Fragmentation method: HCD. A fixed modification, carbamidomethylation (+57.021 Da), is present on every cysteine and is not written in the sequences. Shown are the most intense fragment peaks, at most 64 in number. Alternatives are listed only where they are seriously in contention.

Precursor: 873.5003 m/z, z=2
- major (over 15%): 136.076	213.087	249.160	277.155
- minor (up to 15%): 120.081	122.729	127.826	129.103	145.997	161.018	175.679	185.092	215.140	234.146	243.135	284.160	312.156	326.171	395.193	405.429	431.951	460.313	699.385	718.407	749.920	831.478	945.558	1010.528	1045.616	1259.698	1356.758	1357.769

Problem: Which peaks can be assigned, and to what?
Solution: 129.103 y1-H2O, 136.076 imm Y, 185.092 internal PN[Deamidated]-CO, 213.087 internal PN[Deamidated], 215.140 internal TL, 234.146 y2, 243.135 internal LE, 249.160 a2, 277.155 b2, 312.156 internal PN[Deamidated]V, 326.171 internal LPN[Deamidated], 460.313 y4, 718.407 y6, 831.478 y7, 1045.616 y9, 1259.698 y11, 1356.758 y12, 1357.769 y12 isotope

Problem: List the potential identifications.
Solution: YLLPN[Deamidated]VTLLEELLSK (very high)

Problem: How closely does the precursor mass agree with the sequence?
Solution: Error in ppm: -0.1 (calculated m/z 873.5004).

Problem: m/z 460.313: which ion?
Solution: m/z 460.313, ion y4, the last 4 residues (LLSK), charge 1+.